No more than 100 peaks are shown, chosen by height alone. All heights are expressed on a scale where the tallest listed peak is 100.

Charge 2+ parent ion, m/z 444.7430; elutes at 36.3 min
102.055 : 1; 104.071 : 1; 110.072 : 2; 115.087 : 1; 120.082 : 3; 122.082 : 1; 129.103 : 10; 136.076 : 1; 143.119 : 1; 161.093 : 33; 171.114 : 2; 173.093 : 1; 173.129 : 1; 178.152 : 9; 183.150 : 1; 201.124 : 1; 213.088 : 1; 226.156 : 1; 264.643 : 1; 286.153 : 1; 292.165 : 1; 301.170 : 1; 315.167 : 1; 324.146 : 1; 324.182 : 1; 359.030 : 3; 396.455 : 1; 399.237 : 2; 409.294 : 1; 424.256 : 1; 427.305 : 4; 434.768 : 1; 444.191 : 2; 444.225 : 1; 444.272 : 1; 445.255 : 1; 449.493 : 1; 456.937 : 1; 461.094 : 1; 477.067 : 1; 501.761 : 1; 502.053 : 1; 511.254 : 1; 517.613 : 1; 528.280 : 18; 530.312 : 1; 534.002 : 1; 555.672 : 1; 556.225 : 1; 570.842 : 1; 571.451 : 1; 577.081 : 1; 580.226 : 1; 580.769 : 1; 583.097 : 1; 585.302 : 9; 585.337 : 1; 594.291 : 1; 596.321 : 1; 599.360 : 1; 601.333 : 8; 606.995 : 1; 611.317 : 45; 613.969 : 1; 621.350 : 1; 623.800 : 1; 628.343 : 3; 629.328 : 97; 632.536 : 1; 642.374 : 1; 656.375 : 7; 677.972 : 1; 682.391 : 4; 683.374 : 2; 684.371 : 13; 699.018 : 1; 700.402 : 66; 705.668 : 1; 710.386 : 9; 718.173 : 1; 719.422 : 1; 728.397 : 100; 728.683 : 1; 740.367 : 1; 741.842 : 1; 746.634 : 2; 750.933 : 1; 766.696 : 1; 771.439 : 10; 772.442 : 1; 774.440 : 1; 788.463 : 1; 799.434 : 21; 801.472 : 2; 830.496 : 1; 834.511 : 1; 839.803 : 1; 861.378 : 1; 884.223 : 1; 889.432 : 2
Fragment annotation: 161.093 -> y2 +AA | 286.153 -> b2 +RE | 399.237 -> b3 +L | 528.280 -> b4 +E | 264.643 -> b4^2 | 629.328 -> b5 +T | 315.167 -> b5^2 | 728.397 -> b6 +V | 799.434 -> b7 +A | 511.254 -> b4-NH3 | 611.317 -> b5-H2O | 710.386 -> b6-H2O | 601.333 -> a5 | 700.402 -> a6 | 771.439 -> a7 | 143.119 -> internal VA-CO | 171.114 -> internal VA | 173.129 -> internal TV-CO | 201.124 -> internal TV | 102.055 -> E immonium | 772.442 -> a7 isotope
Rank 1: RELETVAA (prob. 0.98)
Formula: C37H65N11O14; Theoretical neutral mass: 887.4712 Da; Precursor error: +0.2 ppm; Bonds covered: 6 of 7; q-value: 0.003; Organism: Homo sapiens; Observed mass: 887.471 Da; Residues whose order the peaks leave open: R1-E2

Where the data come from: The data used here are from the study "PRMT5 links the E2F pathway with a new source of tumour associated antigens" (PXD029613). This sample is of Homo sapiens origin. Recorded for this sample: strain: HCT116; material: colon cancer cells. No enzymatic digestion preceded the measurement of these peptides. The mass spectrometer was Orbitrap Fusion Lumos.